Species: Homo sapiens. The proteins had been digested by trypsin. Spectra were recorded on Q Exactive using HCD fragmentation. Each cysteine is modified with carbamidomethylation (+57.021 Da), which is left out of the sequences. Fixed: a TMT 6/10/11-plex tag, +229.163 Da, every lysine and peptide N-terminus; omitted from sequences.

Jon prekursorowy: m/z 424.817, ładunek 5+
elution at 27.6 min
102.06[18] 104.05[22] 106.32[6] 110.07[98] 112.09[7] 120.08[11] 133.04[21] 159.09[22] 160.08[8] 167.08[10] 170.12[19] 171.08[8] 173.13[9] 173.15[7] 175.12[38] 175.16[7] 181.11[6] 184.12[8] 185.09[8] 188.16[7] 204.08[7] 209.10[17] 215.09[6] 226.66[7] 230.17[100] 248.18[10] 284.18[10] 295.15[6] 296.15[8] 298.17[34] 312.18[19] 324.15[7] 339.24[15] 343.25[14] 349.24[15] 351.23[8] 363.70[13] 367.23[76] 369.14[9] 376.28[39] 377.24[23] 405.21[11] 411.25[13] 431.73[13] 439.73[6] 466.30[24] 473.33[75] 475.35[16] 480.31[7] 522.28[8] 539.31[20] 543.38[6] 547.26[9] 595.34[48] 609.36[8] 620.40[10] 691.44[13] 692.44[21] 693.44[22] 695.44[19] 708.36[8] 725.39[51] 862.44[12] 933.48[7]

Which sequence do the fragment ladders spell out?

Precursor m/z 424.817, charge 5+, neutral mass 2119.049 Da.

y series, read from the C-terminus, beginning at water plus a proton (19.018):
y1 175.12: +156.10 = R
y2 312.18: +137.06 = H
y3 411.25: +99.07 = V
y4 539.31: +128.06 = Q
y5 725.39: +186.08 = W
y6 862.44: +137.05 = H
y7 933.48: +71.04 = A
Subtract the last y ion from the whole peptide (MH+): 1186.58 = a stretch of undetermined residues

b-ion series, N-terminus onward, starting at 1.007 (a proton):
b1 367.23: +366.22 = H with the terminal +229.16
b2 466.30: +99.07 = V
b3 595.34: +129.04 = E

Across the two ladders, b 595.34 to the complement of y 933.48: 592.24 = a stretch of undetermined residues

Result: HVE<gap 592.24>AHWQVHR, incomplete where a mass is shown.

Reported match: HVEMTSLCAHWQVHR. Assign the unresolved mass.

592.24 Da is MTSLC[+57.0215], whose residues add up to 592.235.
The whole peptide comes to 2119.041 Da, against 2119.049 measured.

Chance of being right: 99%
Ions assigned: 175.12 (y1 +R); 312.18 (y2 +H); 411.25 (y3 +V); 539.31 (y4 +Q); 725.39 (y5 +W); 862.44 (y6 +H); 431.73 (y6²⁺); 933.48 (y7 +A); 547.26 (y8²⁺ +C); 367.23 (b1 +H); 184.12 (b1²⁺); 466.30 (b2 +V); 595.34 (b3 +E); 298.17 (b3²⁺); 363.70 (b4²⁺ +M); 295.15 (y2-NH3); 522.28 (y4-NH3); 405.21 (b5-H2O²⁺); 339.24 (a1); 181.11 (int. AH-CO); 209.10 (int. AH); 296.15 (int. HW-CO); 324.15 (int. HW); 369.14 (int. CAH); 102.06 (imm E); 104.05 (imm M); 110.07 (imm H); 112.09 (imm R-NH3); 133.04 (imm C(cam)); 159.09 (imm W); 230.17 (cleaved tag)